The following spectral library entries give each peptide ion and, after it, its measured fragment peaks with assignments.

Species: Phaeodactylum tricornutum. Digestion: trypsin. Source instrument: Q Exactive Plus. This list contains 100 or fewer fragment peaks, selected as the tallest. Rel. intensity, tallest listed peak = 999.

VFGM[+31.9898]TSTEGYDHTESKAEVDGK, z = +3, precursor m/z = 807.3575
169.096 <20>; 171.075 <55>; 175.119 <63>; 178.052 <19>; 186.123 <64> (y2-H2O); 187.107 <23> (y2-NH3)
193.063 <52> (int(GM[+31.9898]-CO)); 200.138 <20> (int(KA)); 204.133 <330> (y2); 205.096 <85> (int(FG)); 212.101 <20>; 216.097 <20>
219.148 <999> (a2); 221.058 <197> (int(GM[+31.9898])); 231.096 <49> (int(TE)); 244.166 <53>; 247.143 <237> (b2); 265.085 <56> (int(M[+31.9898]T))
272.122 <26> (int(VDG)); 283.139 <21>; 304.094 <30> (int(GM[+31.9898]T-H2O)); 304.163 <142> (b3); 319.160 <335> (y3); 322.105 <72> (int(GM[+31.9898]T))
368.125 <157> (int(FGM[+31.9898])); 391.124 <20>; 400.218 <26> (y4-H2O); 418.228 <172> (y4); 451.164 <30>; 467.195 <21> (b4)
526.034 <20>; 529.259 <26> (y5-H2O); 547.270 <102> (y5); 600.302 <77> (y6-H2O); 600.794 <57> (y11^2+); 618.308 <162> (y6)
621.223 <19>; 646.287 <20>; 649.849 <19>; 650.305 <21>; 658.309 <23> (y12^2+); 677.783 <23>
746.393 <73> (y7); 759.341 <27> (y14-H2O^2+); 759.833 <23> (y14-NH3^2+); 762.310 <24>; 768.346 <142> (y14^2+); 790.325 <22>
814.853 <21>; 824.375 <23>; 824.861 <23>; 832.870 <74> (y15^2+); 833.415 <78>; 834.434 <65>
874.895 <22>; 875.876 <24>; 883.392 <166> (y16^2+); 888.368 <20>; 900.378 <20>; 914.388 <21>
917.901 <48> (y17-H2O^2+); 926.911 <136> (y17^2+); 953.987 <70>; 962.475 <83> (y9); 968.424 <23> (y18-H2O^2+); 968.925 <54> (y18-NH3^2+)
974.331 <22>; 976.903 <29>; 977.432 <216> (y18^2+); 985.900 <58>; 986.399 <81>; 997.458 <53>
1049.952 <25> (y19-H2O^2+); 1050.439 <24> (y19-NH3^2+); 1056.451 <23>; 1058.947 <31> (y19^2+); 1059.453 <69> (y19^2+ 13C); 1063.528 <100> (y10)
1069.458 <57>; 1078.459 <113> (y20-H2O^2+); 1087.463 <378> (y20^2+); 1111.403 <50>; 1152.479 <20> (y21-NH3^2+); 1160.993 <76> (y21^2+)
1161.990 <97>; 1182.568 <27> (y11-H2O); 1199.574 <20>; 1200.581 <121> (y11); 1217.549 <23>; 1315.612 <86> (y12)
1332.562 <57>; 1333.535 <21>; 1341.470 <24>; 1369.721 <27>; 1478.662 <26> (y13); 1535.673 <103> (y14)
1539.667 <24>; 1557.609 <21>; 1664.740 <27> (y15); 1757.687 <28>
Est. probability: 0.90

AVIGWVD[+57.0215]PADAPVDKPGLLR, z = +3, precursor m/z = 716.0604
159.091 <585> (immonium W); 169.097 <224> (int(PA)); 169.133 <48> (int(PV-CO)); 171.112 <597> (b2); 172.113 <42> (b2 13C); 175.119 <166> (y1)
183.113 <38>; 183.149 <54>; 185.165 <57>; 187.084 <84>; 197.128 <49> (int(PV)); 201.086 <61>
201.123 <41>; 216.113 <100> (int(GW-CO)); 221.128 <48>; 226.118 <76>; 228.134 <53>; 234.123 <154>
237.123 <200>; 239.175 <63>; 241.133 <41>; 242.113 <70> (int(D[+57.0215]P-CO)); 242.150 <65>; 244.108 <521> (int(GW))
244.129 <63> (int(DK)); 258.161 <140>; 265.118 <107>; 266.117 <66>; 270.107 <91> (int(D[+57.0215]P)); 272.124 <344> (int(VD[+57.0215]))
284.123 <304> (int(PAD)); 284.167 <49>; 284.192 <61>; 286.149 <57>; 288.202 <47> (y2); 294.180 <100>
298.172 <56>; 312.162 <99>; 313.220 <54>; 315.143 <53>; 327.166 <63>; 336.155 <50>
341.146 <155> (int(D[+57.0215]PA)); 341.217 <158> (b4); 343.176 <175> (int(GWV)); 355.160 <235> (int(PADA)); 357.191 <231> (int(IGW)); 414.213 <96>
425.256 <41>; 428.215 <42>; 440.253 <65> (int(PVDK)); 442.237 <45>; 456.169 <271> (int(D[+57.0215]PAD)); 456.255 <57>
458.203 <112> (int(WVD[+57.0215])); 465.196 <39>; 482.273 <37>; 487.231 <67>; 497.805 <232> (y9^2+); 499.213 <52>
499.298 <101> (a5); 515.224 <112> (int(GWVD[+57.0215])); 527.206 <181>; 527.293 <72> (b5); 533.324 <203> (y10^2+); 555.362 <505> (y5)
590.837 <83> (y11^2+); 626.362 <95> (b6); 665.879 <38> (y13-H2O^2+); 666.295 <56>; 674.882 <895> (y13^2+); 683.455 <732> (y6)
751.904 <43> (y14-H2O^2+); 752.402 <69> (y14-H2O^2+ 13C); 752.894 <40>; 755.401 <72>; 760.906 <599> (y14^2+); 798.483 <166> (y7)
810.441 <178> (y15^2+); 851.443 <69>; 852.443 <147>; 853.445 <168>; 884.448 <48>; 897.551 <69> (y8)
903.482 <53> (y16^2+); 931.991 <157> (y17^2+); 977.589 <38>; 988.533 <38> (y18^2+); 994.604 <999> (y9); 1001.596 <37>
1013.484 <49>; 1024.476 <53>; 1041.526 <67>; 1065.641 <457> (y10); 1114.539 <52>; 1166.605 <59>
1180.671 <242> (y11); 1251.706 <109> (y12); 1348.757 <663> (y13); 1520.807 <150> (y14)
Est. probability: 0.90